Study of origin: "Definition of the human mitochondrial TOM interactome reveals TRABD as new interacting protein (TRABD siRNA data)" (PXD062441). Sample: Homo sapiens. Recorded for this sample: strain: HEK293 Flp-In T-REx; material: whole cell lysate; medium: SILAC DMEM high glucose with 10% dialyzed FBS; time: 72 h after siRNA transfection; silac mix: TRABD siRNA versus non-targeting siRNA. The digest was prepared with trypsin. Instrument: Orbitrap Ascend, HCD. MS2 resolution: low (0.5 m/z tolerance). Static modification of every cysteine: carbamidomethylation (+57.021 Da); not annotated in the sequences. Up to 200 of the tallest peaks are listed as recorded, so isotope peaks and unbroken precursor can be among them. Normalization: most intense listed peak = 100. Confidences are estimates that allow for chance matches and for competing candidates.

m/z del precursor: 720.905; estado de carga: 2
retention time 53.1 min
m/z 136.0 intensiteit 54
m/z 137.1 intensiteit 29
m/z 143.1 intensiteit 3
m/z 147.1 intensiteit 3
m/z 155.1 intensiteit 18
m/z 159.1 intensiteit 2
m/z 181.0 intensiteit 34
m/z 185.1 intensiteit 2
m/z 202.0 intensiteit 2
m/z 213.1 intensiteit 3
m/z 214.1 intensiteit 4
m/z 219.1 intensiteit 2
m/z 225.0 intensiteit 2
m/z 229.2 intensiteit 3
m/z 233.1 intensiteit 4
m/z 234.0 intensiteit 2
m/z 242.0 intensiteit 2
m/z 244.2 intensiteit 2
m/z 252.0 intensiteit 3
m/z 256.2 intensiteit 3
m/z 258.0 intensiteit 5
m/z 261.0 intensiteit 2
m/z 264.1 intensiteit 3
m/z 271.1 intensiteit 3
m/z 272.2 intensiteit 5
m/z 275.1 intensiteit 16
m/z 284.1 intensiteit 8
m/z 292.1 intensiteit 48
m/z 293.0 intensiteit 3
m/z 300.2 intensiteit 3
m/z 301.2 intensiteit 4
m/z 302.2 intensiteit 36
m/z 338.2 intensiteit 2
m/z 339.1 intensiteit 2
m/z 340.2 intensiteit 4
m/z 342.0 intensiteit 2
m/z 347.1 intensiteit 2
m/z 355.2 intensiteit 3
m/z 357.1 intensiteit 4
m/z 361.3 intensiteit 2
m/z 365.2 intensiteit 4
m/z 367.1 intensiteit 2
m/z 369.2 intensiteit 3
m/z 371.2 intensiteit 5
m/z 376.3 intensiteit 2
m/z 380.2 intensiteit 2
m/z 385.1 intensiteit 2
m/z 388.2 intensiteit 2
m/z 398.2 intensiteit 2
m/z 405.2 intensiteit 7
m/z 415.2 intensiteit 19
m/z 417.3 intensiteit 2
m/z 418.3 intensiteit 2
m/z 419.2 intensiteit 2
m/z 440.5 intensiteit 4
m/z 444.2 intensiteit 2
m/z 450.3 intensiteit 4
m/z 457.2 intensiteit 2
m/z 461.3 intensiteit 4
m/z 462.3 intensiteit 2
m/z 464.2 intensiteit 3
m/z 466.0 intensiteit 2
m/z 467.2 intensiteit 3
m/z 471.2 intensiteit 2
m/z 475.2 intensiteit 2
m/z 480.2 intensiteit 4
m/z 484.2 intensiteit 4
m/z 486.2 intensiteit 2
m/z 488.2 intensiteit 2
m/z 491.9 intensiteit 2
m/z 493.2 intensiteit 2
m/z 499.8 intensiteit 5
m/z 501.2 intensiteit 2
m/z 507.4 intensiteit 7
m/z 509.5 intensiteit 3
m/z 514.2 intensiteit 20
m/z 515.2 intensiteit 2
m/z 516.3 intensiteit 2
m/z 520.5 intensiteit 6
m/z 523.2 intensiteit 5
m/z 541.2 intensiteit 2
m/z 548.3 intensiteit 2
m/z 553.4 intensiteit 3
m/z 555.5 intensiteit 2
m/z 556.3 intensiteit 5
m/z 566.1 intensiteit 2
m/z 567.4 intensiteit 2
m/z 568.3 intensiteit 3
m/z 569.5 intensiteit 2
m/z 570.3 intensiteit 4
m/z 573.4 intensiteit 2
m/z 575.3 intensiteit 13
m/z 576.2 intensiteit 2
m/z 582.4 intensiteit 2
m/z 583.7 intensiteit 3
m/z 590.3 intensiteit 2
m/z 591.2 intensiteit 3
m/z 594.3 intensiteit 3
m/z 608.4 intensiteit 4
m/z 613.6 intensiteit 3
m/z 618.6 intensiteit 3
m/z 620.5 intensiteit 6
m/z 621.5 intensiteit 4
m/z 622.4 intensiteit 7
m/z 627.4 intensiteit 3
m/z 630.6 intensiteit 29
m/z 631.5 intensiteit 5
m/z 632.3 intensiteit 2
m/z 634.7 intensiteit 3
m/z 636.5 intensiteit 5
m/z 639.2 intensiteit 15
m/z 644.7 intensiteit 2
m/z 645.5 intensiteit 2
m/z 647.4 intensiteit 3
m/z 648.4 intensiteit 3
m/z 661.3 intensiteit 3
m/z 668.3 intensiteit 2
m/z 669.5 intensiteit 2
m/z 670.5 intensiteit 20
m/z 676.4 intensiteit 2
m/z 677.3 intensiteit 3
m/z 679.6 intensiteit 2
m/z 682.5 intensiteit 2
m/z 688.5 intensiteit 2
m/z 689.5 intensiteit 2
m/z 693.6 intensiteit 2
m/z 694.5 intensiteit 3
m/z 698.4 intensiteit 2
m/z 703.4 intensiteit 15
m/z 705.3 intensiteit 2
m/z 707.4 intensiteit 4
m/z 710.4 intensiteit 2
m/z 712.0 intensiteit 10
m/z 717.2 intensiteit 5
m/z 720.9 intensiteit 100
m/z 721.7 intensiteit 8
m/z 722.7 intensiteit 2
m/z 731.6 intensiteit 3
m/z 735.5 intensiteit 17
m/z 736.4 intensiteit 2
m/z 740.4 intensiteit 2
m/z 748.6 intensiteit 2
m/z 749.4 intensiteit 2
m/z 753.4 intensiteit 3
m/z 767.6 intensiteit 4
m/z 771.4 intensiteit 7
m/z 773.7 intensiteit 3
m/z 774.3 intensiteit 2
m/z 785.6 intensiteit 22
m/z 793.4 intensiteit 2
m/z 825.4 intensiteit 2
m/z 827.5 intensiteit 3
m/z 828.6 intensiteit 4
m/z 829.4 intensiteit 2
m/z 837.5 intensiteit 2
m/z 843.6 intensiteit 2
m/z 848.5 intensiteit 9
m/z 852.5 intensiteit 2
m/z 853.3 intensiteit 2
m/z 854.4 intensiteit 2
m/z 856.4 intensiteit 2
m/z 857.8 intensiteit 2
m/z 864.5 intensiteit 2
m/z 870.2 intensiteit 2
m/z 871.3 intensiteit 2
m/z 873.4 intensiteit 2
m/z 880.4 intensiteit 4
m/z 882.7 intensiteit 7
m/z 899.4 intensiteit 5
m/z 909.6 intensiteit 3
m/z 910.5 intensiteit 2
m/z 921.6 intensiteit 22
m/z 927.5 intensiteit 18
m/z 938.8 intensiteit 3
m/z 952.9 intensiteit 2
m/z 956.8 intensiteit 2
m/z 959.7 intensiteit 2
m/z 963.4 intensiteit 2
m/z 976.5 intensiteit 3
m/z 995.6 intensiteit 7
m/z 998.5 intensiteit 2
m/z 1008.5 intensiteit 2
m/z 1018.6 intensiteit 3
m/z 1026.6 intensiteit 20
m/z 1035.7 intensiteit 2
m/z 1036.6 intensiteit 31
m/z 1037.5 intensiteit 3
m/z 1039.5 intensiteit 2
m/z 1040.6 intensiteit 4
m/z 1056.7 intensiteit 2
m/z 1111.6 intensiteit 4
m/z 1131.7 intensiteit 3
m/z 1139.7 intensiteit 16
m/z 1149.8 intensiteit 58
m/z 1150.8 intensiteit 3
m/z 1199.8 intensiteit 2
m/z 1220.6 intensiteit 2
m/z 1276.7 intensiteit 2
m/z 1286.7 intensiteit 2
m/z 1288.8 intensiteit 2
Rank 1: YQLDK(+8.01)DGVVLFK(+8.01), 0.99
Chemical formula: C55[13C]12H105N11[15N]4O19 | Monoisotopic mass: 1439.7995 Da | Matched intensity: 35% | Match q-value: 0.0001 | Residues whose order the peaks leave open: Y1-Q2, G7-V8
Annotation:
mz,ion
155.1,y1 +K(+8.01)
302.2,y2 +F
415.2,y3 +L
670.5,y6 +GVV
785.6,y7 +D
921.6,y8 +K(+8.01)
1036.6,y9 +D
1149.8,y10 +L
575.3,y10 2+
292.1,b2 +YQ
405.2,b3 +L
771.4,b6 +DK(+8.01)D
927.5,b8 +GV
1026.6,b9 +V
1139.7,b10 +L
1286.7,b11 +F
284.1,y2-H2O
1018.6,y9-H2O
1131.7,y10-H2O
275.1,b2-NH3
388.2,b3-NH3
514.2,y4 or b9 2+
712.0,prec-H2O 2+
1037.5,y9 isotope
1150.8,y10 isotope